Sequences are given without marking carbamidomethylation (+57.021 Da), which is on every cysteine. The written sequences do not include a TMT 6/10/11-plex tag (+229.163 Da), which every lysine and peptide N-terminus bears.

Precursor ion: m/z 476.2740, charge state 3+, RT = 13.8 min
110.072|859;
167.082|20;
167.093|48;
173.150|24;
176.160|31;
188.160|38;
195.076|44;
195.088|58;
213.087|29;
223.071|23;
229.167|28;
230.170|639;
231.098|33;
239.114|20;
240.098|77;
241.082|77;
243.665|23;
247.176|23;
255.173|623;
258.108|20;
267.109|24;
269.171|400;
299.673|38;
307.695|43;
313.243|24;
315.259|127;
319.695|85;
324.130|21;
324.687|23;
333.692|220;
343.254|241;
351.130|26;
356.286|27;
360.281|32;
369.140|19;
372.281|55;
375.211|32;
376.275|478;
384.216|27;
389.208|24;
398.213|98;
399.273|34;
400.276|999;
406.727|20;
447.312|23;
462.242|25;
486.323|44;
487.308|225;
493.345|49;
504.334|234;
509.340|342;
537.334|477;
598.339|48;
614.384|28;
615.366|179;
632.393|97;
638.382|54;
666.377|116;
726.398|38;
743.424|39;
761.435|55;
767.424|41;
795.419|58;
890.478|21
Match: LGHEEQQK (very strong)
PTMs: only the fixed ones
Elemental formula: C56[13C]8H105N15[15N]2O19
Theoretical neutral mass: 1425.7982 Da
Precursor mass error: +1.4 ppm
Backbone bonds with an ion: 7 of 7
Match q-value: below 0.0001
Taxon: Homo sapiens
Order taken from the database: none
Labelled peaks: b2 400.276, immonium H 110.072, cleaved tag 230.170, y1 376.275, b3 537.334, b3++ 269.171, a3 509.340, b1 343.254, y2 504.334, y2-NH3 487.308, b4++ 333.692, y3-NH3 615.366, a1 315.259, b4 666.377, b5++ 398.213, y3 632.393, int. EQ-H2O 240.098, int. GH 195.088, b5 795.419, y4 761.435, a2 372.281, a4 638.382, int. GH-CO 167.093, y2-H2O 486.323, a5 767.424, y4-H2O 743.424, y3-H2O 614.384, b6++ 462.242, b5-H2O++ 389.208, int. HE 267.109, b4-H2O++ 324.687, int. GHE 324.130, y5 890.478, int. EQ 258.108, int. HE-CO 239.114

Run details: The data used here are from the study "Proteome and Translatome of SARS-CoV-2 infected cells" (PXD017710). This sample is of Homo sapiens origin. The protease used was trypsin. Run on Q Exactive HF, fragmented with HCD.